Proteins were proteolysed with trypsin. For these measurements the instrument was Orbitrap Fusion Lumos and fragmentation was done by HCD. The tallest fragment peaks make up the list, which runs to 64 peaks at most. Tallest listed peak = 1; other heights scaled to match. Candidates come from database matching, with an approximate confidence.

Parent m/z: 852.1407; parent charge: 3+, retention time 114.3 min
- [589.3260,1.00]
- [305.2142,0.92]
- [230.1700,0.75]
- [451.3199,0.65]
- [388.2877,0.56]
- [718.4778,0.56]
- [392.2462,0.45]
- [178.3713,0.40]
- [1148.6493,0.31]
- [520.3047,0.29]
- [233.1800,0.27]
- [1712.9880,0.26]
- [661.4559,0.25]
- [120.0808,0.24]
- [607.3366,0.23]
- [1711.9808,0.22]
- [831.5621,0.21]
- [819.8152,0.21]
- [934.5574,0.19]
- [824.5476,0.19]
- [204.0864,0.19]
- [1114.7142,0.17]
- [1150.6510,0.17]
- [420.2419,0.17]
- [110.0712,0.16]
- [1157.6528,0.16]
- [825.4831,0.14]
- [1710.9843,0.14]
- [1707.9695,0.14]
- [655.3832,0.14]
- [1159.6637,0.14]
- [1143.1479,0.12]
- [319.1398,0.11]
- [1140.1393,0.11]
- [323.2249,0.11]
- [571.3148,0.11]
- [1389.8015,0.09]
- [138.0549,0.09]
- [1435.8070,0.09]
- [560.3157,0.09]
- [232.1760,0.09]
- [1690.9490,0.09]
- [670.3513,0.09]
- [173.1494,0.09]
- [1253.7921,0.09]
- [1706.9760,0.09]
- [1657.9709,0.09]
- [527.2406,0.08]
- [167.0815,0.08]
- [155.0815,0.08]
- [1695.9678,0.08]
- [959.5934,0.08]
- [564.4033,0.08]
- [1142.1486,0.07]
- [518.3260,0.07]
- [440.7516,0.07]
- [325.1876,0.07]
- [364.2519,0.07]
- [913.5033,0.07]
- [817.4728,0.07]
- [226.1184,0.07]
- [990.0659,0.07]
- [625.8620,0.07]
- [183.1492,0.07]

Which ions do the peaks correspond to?
  451.3199 y1
  564.4033 y2
  661.4559 y3
  718.4778 y4
  831.5621 y5
  1114.7142 y8
  1657.9709 y12
  934.5574 y14++
  392.2462 b1
  520.3047 b2
  1253.7921 y9-NH3
  589.3260 b3-H3PO4
  913.5033 b6-H3PO4
  364.2519 a1
  325.1876 int PIN
  305.2142 intact tag

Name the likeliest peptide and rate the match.
(+304.21)-SQS(+79.97)PINC(+57.02)IRPSVLGPLK(+304.21) (near certain, 99%)

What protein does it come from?
P2R1A-PPP2R2A-interacting phosphatase regulator 1 (Pabir1, Q9DB52), residues 184 to 200.

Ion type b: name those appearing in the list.
b1 and b2.

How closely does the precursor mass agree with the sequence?
The theoretical m/z is 852.1406, which gives an error of +0.1 ppm.